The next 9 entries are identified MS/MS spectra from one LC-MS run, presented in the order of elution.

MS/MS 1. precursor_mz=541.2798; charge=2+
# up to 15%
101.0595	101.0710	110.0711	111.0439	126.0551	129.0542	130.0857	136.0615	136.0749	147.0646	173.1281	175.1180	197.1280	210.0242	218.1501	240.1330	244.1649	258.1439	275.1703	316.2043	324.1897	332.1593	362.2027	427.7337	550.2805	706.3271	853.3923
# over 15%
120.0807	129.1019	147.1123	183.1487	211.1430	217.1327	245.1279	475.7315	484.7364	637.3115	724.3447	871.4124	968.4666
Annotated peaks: 147.11 y1 +K, 275.17 y2 +Q, 362.20 y3 +S, 550.28 y5 +ST, 637.31 y6 +S, 724.34 y7 +S, 871.41 y8 +F, 968.47 y9 +P, 484.74 y9 2+, 211.14 b2 +IP, 129.10 y1-H2O, 130.09 y1-NH3, 258.14 y2-NH3, 706.33 y7-H2O, 475.73 y9-H2O 2+, 183.15 a2, 217.13 int(PF-CO), 245.13 int(PF), 332.16 int(PFS), 101.07 imm. Q, 120.08 imm. F
Suggested sequence: IPFSSSTSQK (confidence 99%)
Molecular formula: C47H76N12O17
Precursor error: -0.1 ppm
From protein: Actin-binding protein F (abpF, Q54ET6)

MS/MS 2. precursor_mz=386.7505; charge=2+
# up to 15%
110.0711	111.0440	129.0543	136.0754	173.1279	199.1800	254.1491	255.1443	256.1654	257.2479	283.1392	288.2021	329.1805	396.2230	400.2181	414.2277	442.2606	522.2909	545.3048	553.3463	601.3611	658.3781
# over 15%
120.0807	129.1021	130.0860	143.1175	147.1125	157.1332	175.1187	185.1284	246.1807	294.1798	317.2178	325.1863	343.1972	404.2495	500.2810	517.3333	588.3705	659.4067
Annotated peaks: 147.11 y1 +K, 246.18 y2 +V, 317.22 y3 +A, 404.25 y4 +S, 517.33 y5 +L, 588.37 y6 +A, 659.41 y7 +A, 185.13 b2 +IA, 256.17 b3 +A, 129.10 y1-H2O, 130.09 y1-NH3, 157.13 a2, 343.20 int(AALS)
Suggested sequence: IAALSAVK (confidence 99%)
Molecular formula: C35H65N9O10
Precursor error: +1.3 ppm
From protein: Large ribosomal subunit protein eL14 (rpl14, Q54Z09)

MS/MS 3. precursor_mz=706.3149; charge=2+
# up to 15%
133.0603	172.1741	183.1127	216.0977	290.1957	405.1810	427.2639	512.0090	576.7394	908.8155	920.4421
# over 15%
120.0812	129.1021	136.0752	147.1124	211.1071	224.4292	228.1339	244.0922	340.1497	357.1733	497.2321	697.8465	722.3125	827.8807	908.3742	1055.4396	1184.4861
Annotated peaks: 147.11 y1 +K, 722.31 y6, 908.37 y8 +GE, 1055.44 y9 +F, 1184.49 y10 +E, 228.13 b2 +LN, 357.17 b3 +E, 129.10 y1-H2O, 211.11 b2-NH3, 340.15 b3-NH3, 216.10 int(NE-CO), 244.09 int(NE), 120.08 imm. F
Suggested sequence: LNEFGEEDETTK (confidence 90%)
Molecular formula: C59H90N14O26
Precursor error: +0.1 ppm
From protein: Endoplasmin homolog (grp94, Q9NKX1)

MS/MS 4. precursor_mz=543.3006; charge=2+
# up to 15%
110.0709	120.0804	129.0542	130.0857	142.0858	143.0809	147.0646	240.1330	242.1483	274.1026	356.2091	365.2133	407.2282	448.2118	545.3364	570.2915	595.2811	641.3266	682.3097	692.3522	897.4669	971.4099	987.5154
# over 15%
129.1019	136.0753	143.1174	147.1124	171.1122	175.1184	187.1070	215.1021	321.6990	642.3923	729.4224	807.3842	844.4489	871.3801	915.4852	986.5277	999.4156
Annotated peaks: 175.12 y1 +R, 545.34 y5, 642.39 y6 +P, 321.70 y6 2+, 729.42 y7 +S, 365.21 y7 2+, 844.45 y8 +D, 915.49 y9 +A, 986.53 y10 +A, 171.11 b2 +VA, 242.15 b3 +A, 356.21 y7-H2O 2+, 897.47 y9-H2O, 143.12 a2, 143.08 int(AA), 274.10 int(ADS)
Suggested sequence: VAADSPGSILR (confidence 99%)
Molecular formula: C46H80N14O16
Precursor error: -0.9 ppm
From protein: Clathrin heavy chain (chcA, P25870)

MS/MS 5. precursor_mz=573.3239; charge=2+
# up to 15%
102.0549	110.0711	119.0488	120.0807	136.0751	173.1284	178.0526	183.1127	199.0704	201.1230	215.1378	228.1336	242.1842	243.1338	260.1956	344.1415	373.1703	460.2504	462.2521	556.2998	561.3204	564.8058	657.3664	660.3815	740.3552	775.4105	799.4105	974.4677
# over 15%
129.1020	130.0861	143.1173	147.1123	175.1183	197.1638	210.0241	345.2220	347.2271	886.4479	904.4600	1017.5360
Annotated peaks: 147.11 y1 +K, 260.20 y2 +I, 347.23 y3 +S, 462.25 y4 +D, 561.32 y5 +V, 660.38 y6 +V, 775.41 y7 +D, 904.46 y8 +E, 1017.54 y9 +I, 242.18 b2 +KI, 799.41 b7, 886.45 b8 +S, 129.10 y1-H2O, 130.09 y1-NH3, 564.81 prec-NH3 2+, 344.14 int(EDV), 102.05 imm. E
Suggested sequence: KIEDVVDSIK (confidence 99%)
Molecular formula: C50H88N12O18
Precursor error: -0.6 ppm
From protein: Emp24/gp25L/p24 family protein (empD, Q769F6)

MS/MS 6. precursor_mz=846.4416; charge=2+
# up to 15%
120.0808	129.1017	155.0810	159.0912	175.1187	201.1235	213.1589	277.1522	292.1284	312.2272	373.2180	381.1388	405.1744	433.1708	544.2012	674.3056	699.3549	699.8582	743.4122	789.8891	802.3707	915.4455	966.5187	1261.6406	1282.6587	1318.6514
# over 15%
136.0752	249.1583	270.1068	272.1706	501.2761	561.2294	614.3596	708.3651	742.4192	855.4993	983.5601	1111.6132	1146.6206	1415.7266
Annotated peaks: 175.12 y1 +R, 272.17 y2 +P, 373.22 y3 +T, 501.28 y4 +Q, 614.36 y5 +I, 742.42 y6 +Q, 855.50 y7 +I, 983.56 y8 +Q, 1146.62 y9 +Y, 1261.64 y10 +D, 1415.73 y12 +PG, 708.37 y12 2+, 789.89 y13 2+ +Y, 277.15 b2 +IY, 699.35 y12-H2O 2+, 699.86 y12-NH3 2+, 249.16 a2, 155.08 int(PG), 270.11 int(PGD), 292.13 int(YQ), 433.17 int(YPGD), 561.23 int(PGDYQ), 136.08 imm. Y
Suggested sequence: IYPGDYQIQIQTPR (confidence 99%)
Molecular formula: C77H118N20O23
Precursor error: +0.5 ppm
From protein: EGF-like domain-containing protein (DDB_G0270488, Q55E77)

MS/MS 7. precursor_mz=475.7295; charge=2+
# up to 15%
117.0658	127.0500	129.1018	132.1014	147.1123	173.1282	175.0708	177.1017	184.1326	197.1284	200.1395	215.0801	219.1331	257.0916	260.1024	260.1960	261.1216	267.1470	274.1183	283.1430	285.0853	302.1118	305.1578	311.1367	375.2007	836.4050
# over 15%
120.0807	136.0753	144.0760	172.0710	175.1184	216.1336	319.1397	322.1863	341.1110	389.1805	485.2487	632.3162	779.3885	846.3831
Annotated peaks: 175.12 y1 +R, 322.19 y2 +F, 485.25 y3 +Y, 632.32 y4 +F, 779.39 y5 +F, 836.41 y6 +G, 172.07 b2 +NG, 319.14 b3 +F, 305.16 y2-NH3, 302.11 b3-NH3, 144.08 a2, 283.14 int(FY-CO), 311.14 int(FY), 120.08 imm. F, 136.08 imm. Y
Suggested sequence: NGFFYFR (confidence 99%)
Molecular formula: C48H59N11O10
Precursor error: -0.2 ppm
From protein: TPR repeat-containing protein DDB_G0287407 (DDB_G0287407, Q54KD0)

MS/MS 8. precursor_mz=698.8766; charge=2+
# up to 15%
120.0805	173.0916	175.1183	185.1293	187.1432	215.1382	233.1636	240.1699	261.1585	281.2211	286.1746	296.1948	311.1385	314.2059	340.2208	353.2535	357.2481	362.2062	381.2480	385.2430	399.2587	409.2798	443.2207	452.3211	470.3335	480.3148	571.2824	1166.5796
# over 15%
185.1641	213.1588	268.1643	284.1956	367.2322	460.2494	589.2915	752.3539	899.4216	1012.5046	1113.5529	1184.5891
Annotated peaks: 175.12 y1 +R, 460.25 y4 +PST, 589.29 y5 +E, 752.35 y6 +Y, 899.42 y7 +F, 1012.50 y8 +L, 1113.55 y9 +T, 1184.59 y10 +A, 213.16 b2 +VL, 284.20 b3 +A, 385.24 b4 +T, 443.22 y4-NH3, 571.28 y5-H2O, 1166.58 y10-H2O, 367.23 b4-H2O, 480.31 b5-H2O, 185.16 a2, 357.25 a4, 173.09 int(AT), 185.13 int(LA), 187.14 int(TL-CO), 215.14 int(TL), 233.16 int(LF-CO), 261.16 int(LF), 268.16 int(LAT-H2O), 286.17 int(LAT), 311.14 int(FY), 362.21 int(TLF), 399.26 int(LATL), 120.08 imm. F
Suggested sequence: VLATLFYEPSTR (confidence 99%)
Molecular formula: C65H101N15O19
Precursor error: -0.8 ppm
From protein: Multifunctional protein pyr1-3 (pyr1-3, P20054)

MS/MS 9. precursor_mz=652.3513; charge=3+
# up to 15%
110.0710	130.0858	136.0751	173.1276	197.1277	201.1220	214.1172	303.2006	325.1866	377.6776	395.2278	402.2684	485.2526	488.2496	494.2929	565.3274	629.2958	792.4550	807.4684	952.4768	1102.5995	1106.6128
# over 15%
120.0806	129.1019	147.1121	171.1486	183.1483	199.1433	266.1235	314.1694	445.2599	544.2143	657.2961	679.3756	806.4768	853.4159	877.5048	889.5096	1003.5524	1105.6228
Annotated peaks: 147.11 y1 +K, 303.20 y3 +GV, 402.27 y4 +V, 565.33 y5 +Y, 679.38 y6 +N, 792.46 y7 +I, 889.51 y8 +P, 445.26 y8 2+, 1003.55 y9 +N, 266.12 b2 +HQ, 544.21 b4 +YD, 657.30 b5 +L, 377.68 b6 2+ +P, 853.42 b7 +V, 952.48 b8 +V, 129.10 y1-H2O, 130.09 y1-NH3, 197.13 int(PV), 214.12 int(VN), 325.19 int(NPI), 488.25 int(PINY), 110.07 imm. H, 136.08 imm. Y
Suggested sequence: HQYDLPVVNPINYVGVK (confidence 99%)
Molecular formula: C91H139N23O25
Precursor error: +0.4 ppm
From protein: Multifunctional protein pyr1-3 (pyr1-3, P20054)
Further peaks fit a co-eluting peptide: VVDLAAQIVFTK (2+, m/z 652.39): 199.14 b2, 314.17 b3, 395.23 y3, 494.29 y4, 806.48 y7, 877.50 y8, 1105.62 y10

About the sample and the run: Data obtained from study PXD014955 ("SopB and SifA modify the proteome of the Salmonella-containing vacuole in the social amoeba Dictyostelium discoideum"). The study covers Dictyostelium discoideum and Salmonella enterica subsp. enterica serovar Typhimurium str. 14028S. The study asks how the Salmonella Typhimurium effectors SopB and SifA remodel the Salmonella-containing vacuole in the amoeba Dictyostelium discoideum. Fractions enriched in the vacuoles were isolated from amoebae infected with wild-type, sopB or sifA bacteria and analysed by gel-fractionated shotgun proteomics. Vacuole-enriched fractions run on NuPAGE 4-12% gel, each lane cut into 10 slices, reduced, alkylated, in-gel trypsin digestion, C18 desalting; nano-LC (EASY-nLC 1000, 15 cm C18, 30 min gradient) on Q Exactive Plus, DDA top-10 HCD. The protease here was trypsin. Fragmentation mode: HCD.